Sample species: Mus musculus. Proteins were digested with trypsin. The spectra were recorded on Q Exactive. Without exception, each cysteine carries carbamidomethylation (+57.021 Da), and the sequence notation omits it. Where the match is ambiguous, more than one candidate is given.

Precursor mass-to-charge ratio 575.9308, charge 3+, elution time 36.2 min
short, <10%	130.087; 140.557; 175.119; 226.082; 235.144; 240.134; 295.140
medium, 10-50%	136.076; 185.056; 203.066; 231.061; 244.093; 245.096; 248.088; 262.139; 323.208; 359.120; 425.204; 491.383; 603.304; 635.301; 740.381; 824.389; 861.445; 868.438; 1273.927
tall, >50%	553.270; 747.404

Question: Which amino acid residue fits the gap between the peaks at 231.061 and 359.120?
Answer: The difference is 128.059, which corresponds to glutamine (Q), residue mass 128.059.

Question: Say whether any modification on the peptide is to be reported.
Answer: Yes. Mods: oxidation on M7.

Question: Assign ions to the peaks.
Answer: 262.139 = y2 +DK, 425.204 = y3 +Y, 747.404 = y6 +PPK, 861.445 = y7 +N, 553.270 = y9(2+) +PM(+15.99), 231.061 = b2 +DD, 359.120 = b3 +Q, 130.087 = y1-NH3, 203.066 = a2, 244.093 = DQ internal, 245.096 = PM(+15.99) internal, 323.208 = PPK internal, 136.076 = imm Y

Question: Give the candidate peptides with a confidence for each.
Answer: DDQVYPM(+15.99)NPPKYDK
Estimated probability: 0.99

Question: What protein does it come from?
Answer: Myosin-1 (Myh1, Q5SX40), residues 74 to 87.

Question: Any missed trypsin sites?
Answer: 1, located after K11.

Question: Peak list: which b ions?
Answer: b2 and b3.

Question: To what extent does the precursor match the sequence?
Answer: The theoretical value, m/z 575.9311, yields a relative error of -0.6 ppm.